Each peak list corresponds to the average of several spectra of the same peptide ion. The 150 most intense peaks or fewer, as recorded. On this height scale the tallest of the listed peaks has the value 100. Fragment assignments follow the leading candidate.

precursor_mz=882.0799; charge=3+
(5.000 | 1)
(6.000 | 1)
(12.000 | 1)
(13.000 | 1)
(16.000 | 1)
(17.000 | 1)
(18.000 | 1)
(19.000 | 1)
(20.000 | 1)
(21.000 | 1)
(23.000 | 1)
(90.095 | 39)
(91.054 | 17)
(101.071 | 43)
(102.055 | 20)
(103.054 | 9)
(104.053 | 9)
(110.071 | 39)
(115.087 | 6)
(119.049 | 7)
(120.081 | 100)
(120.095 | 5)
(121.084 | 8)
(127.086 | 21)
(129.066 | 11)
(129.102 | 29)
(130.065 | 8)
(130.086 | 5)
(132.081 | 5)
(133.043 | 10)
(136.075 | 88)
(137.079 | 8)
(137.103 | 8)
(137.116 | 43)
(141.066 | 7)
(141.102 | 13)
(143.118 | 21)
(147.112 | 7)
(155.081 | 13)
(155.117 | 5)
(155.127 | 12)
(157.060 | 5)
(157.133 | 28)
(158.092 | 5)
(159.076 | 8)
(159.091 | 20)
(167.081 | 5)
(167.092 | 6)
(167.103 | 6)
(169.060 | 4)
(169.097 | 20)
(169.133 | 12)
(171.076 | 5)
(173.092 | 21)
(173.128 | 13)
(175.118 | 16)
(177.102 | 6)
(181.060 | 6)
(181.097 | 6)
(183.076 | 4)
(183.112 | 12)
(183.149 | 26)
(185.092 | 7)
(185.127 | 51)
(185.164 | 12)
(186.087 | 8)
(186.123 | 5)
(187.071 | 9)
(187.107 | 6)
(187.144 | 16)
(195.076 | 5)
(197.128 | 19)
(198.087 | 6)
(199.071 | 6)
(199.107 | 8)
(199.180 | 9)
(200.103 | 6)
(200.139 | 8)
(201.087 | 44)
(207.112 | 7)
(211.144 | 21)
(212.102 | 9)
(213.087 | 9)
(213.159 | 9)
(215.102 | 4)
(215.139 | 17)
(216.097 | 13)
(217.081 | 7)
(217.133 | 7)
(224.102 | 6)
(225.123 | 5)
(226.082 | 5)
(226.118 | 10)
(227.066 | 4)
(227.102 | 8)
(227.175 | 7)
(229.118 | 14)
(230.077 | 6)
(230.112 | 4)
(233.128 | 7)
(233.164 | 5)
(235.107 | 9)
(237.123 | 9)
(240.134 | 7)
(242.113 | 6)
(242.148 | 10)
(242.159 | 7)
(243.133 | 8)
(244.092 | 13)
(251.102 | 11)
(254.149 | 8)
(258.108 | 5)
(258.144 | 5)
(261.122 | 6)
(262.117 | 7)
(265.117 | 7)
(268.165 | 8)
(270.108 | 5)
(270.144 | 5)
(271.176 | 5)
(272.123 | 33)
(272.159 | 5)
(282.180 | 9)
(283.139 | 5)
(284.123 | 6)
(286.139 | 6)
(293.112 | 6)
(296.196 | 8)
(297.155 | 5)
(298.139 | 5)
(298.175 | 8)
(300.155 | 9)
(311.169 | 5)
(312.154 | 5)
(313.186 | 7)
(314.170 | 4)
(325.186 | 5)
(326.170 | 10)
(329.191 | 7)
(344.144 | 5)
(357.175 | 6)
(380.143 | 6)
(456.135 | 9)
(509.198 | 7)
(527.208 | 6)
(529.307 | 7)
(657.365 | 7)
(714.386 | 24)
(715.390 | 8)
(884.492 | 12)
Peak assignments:
- 101.071: a1+
- 102.055: imm(E)
- 120.081: imm(F)
- 121.084: imm(F) iso1
- 136.075: imm(Y)
- 137.079: imm(Y) iso1
- 137.116: y1-H2O+
- 155.127: y1+
- 186.087: GGA internal
- 200.103: y4-NH3++
- 226.082: b2-NH3+
- 230.077: GDG internal
- 240.134: GSI-H2O internal
- 242.148: GAI internal
- 242.159: y2+
- 254.149: AIS-H2O internal
- 258.144: GSI internal
- 262.117: GFG internal
- 272.123: DGV internal
- 272.159: AIS internal
- 329.191: y3+
- 380.143: TYD internal
- 529.307: y5+
- 657.365: y7+
- 714.386: y8+
- 715.390: y8+ iso1
- 884.492: y10+
Leading candidate: QNGDGVGGSITYDYEGFGIGGAISSSK[+8.0142] (prob. 90%)
Molecular formula: C107[13C]6H170N28[15N]2O43; Share of listed intensity explained: 30%; Species: Escherichia coli; Order not shown by the fragments: Q1-F17, G18-I19, G21-A22, I23-S24

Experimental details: The origin of the sample is Escherichia coli. The data were collected using HCD fragmentation.